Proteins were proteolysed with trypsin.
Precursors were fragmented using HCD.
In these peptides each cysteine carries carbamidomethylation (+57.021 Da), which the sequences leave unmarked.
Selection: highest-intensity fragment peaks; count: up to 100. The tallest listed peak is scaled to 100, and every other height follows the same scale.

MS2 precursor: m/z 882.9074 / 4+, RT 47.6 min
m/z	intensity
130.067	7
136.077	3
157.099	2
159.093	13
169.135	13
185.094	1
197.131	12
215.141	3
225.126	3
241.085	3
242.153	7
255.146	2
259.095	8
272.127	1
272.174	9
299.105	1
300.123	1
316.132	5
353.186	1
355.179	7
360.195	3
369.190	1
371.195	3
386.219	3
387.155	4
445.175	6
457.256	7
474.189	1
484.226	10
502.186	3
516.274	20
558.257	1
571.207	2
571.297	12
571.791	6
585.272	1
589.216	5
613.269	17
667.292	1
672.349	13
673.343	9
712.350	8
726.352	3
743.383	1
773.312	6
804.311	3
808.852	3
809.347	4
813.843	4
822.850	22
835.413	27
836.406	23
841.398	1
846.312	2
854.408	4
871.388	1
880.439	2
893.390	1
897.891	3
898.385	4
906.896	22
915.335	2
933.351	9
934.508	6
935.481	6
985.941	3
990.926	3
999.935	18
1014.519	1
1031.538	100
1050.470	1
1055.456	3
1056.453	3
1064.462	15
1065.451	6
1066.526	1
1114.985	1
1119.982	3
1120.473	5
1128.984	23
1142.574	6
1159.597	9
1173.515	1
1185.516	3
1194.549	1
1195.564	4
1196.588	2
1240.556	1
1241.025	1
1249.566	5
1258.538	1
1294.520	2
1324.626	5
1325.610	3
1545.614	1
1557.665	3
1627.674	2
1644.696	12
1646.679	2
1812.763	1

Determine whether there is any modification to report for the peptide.
Negative.

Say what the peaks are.
y9+ 1031.538, y7+ 835.413, b20++ 1128.984, b15++ 822.850, b17++ 906.896, y9++ 516.274, b18++ 999.935, internal PAWEE 613.269, b19++ 1064.462, imm W 159.093, internal VP-CO 169.135, y6+ 672.349, b15+ 1644.696, internal VP 197.131, y5+ 571.297, internal PAWE 484.226, y10+ 1159.597, b9+ 933.351, y2+ 272.174, internal PTYHNV 712.350, internal EE 259.095, internal LQ 242.153, y4+ 457.256, internal PAW 355.179, y10-NH3++ 571.791, y10-NH3+ 1142.574, internal WEE 445.175, b14++ 773.312, b20-NH3++ 1120.473, internal WE 316.132, b6+ 589.216, b4+ 387.155, b15-H2O++ 813.843, b17-NH3++ 898.385, b21++ 1185.516, imm Y 136.077, internal EE-H2O 241.085, internal PSDSD 502.186, b19-H2O++ 1055.456, internal ELQ 371.195, y3+ 386.219, internal PVY 360.195, b8+ 804.311, b17-H2O++ 897.891, b18-H2O++ 990.926, internal PAWEEL 726.352, b20-H2O++ 1119.982, b6-H2O+ 571.207, b15-NH3+ 1627.674, b9-H2O+ 915.335, b12+ 1294.520, y2-NH3+ 255.146, a2+ 157.099, b2+ 185.094, b5+ 474.189, y3-NH3+ 369.190, b3+ 272.127, internal ELQ-H2O 353.186, internal WEEL 558.257, b22-H2O++ 1240.556, b14+ 1545.614, internal PSD 300.123, y9-NH3+ 1014.519

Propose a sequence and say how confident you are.
SPSDSDSQEPTYHNVPAWEELQPVYTNANPR (98%)

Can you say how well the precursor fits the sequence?
The calculated m/z is 882.9039, so the error is +3.9 ppm.

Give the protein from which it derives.
Fc receptor-like protein 5 (FCRL5, Q96RD9), residues 888 to 918.

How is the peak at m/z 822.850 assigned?
Assignment for m/z 822.850: b15++, i.e. the first 15 residues (SPSDSDSQEPTYHNV), charge 2+.

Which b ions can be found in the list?
b2, b3, b4, b5, b6, b8, b9, b12, b14, b15, b17, b18, b19, b20 and b21.